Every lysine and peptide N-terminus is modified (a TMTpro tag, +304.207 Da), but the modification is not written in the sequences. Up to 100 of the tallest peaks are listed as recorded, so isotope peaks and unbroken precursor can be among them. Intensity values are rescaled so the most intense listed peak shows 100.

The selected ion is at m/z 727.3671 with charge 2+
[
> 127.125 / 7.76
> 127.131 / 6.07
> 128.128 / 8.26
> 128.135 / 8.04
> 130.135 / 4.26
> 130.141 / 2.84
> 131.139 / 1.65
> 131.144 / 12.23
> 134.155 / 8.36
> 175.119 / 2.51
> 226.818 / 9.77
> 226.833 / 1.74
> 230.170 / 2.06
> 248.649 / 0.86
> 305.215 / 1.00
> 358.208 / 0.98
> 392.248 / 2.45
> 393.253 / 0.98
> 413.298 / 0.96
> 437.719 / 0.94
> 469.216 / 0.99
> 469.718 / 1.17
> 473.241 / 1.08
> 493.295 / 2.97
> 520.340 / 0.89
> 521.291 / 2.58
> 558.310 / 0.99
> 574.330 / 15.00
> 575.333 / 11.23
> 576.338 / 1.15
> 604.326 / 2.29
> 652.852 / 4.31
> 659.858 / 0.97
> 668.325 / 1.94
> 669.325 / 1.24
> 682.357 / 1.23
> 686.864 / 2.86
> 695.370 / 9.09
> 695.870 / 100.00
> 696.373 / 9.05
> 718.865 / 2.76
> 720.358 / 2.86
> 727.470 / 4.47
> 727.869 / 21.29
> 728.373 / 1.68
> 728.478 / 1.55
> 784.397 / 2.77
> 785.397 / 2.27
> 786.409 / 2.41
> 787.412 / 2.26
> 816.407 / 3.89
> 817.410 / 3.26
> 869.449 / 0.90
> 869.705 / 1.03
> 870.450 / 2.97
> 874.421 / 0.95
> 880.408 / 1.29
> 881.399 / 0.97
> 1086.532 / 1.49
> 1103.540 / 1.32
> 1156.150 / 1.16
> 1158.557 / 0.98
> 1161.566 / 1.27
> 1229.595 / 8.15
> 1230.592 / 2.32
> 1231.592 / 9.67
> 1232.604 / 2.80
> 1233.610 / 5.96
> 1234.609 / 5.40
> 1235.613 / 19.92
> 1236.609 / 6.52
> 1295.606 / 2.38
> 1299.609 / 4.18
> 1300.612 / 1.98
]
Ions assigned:
  175.119 y_1 +R
  574.330 y_6
  786.409 y_8 +PD
  392.248 b_1 +S
  521.291 b_2 +E
  668.325 b_3 +M[Oxidation]
  880.408 b_5 +PD
  358.208 y_3-NH3
  869.449 y_9-CH4SO
  604.326 b_3-CH4SO
  816.407 b_5-CH4SO
  493.295 a_2
  695.370 p-CH4SO²⁺
  718.865 p-NH3²⁺
  305.215 cleaved tag
  127.125 reporter
  127.131 reporter
  128.128 reporter
  128.135 reporter
  130.135 reporter
  130.141 reporter
  131.139 reporter
  131.144 reporter
  134.155 reporter
  393.253 b_1 isotope
  575.333 y_6 isotope
  576.338 y_6 2nd isotope
  669.325 b_3 isotope
  787.412 y_8 isotope
  817.410 b_5-CH4SO isotope
Best candidate: SEM[Oxidation]PDGAASLR - good
Modified residues: oxidation on M3; Formula: C53[13C]7H101N15[15N]2O22S; Mass error: -0.5 ppm; Share of listed intensity explained: 34%; Cleavages seen: 5 of 10

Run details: The proteins were cleaved with trypsin. Mass spectrometer used: Orbitrap Fusion Lumos.